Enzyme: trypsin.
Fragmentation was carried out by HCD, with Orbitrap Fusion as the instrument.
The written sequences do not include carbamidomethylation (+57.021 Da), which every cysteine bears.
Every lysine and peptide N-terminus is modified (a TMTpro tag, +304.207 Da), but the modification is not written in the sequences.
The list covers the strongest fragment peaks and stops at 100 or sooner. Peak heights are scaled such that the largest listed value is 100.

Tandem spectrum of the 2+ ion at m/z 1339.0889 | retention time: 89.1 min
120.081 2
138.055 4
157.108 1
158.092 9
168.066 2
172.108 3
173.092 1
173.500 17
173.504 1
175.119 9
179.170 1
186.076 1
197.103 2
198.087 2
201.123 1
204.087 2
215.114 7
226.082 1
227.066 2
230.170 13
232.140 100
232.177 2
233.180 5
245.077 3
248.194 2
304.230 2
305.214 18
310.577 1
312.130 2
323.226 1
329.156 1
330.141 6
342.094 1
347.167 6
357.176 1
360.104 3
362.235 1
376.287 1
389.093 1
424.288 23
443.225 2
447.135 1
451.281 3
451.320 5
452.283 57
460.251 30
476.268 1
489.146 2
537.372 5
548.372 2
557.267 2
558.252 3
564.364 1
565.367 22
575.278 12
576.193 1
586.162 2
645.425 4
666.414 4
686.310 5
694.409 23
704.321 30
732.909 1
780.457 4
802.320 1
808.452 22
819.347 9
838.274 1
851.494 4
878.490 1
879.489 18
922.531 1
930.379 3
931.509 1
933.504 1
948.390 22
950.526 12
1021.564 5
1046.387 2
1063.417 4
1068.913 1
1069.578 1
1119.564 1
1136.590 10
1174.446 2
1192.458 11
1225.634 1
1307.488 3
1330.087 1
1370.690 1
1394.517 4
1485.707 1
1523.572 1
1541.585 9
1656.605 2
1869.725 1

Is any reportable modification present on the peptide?
Negative.

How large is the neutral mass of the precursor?
It comes to 2676.163 Da, via (m/z − 1.00728) × 2.

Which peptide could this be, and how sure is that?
{"FLENAAADFSDEDEDEDIDGR": "99%"}

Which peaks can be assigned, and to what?
232.140 -> y_2, 452.283 -> b_1, 704.321 -> y_6, 460.251 -> y_4, 424.288 -> a_1, 694.409 -> b_3, 565.367 -> b_2, 808.452 -> b_4, 948.390 -> y_8, 305.214 -> tag ion, 879.489 -> b_5, 575.278 -> y_5, 950.526 -> b_6, 1192.458 -> y_10, 1136.590 -> b_8, 158.092 -> y_1-NH3, 175.119 -> y_1, 1541.585 -> y_13, 819.347 -> y_7, 215.114 -> y_2-NH3, 330.141 -> y_3-NH3, 347.167 -> y_3, 537.372 -> a_2, 1021.564 -> b_7, 686.310 -> y_6-H2O, 666.414 -> a_3, 1063.417 -> y_9, 851.494 -> a_5, 1394.517 -> y_12, 780.457 -> a_4, 930.379 -> y_8-H2O, 245.077 -> DE internal, 1307.488 -> y_11, 558.252 -> y_5-NH3, 360.104 -> DED internal, 1174.446 -> y_10-H2O, 1656.605 -> y_14, 443.225 -> y_4-NH3, 227.066 -> DE-H2O internal, 120.081 -> immonium F, 489.146 -> DEDE internal, 557.267 -> y_5-H2O, 1046.387 -> y_9-NH3, 357.176 -> LEN internal, 447.135 -> SDED internal, 933.504 -> b_6-NH3, 1869.725 -> y_17, 1370.690 -> b_10, 342.094 -> DED-H2O internal, 1485.707 -> b_11, 1523.572 -> y_13-H2O, 1119.564 -> b_8-NH3, 157.108 -> y_1-H2O, 1330.087 -> p-H2O^2+, 329.156 -> y_3-H2O, 802.320 -> y_7-NH3, 922.531 -> a_6

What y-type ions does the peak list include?
y1, y2, y3, y4, y5, y6, y7, y8, y9, y10, y11, y12, y13, y14 and y17.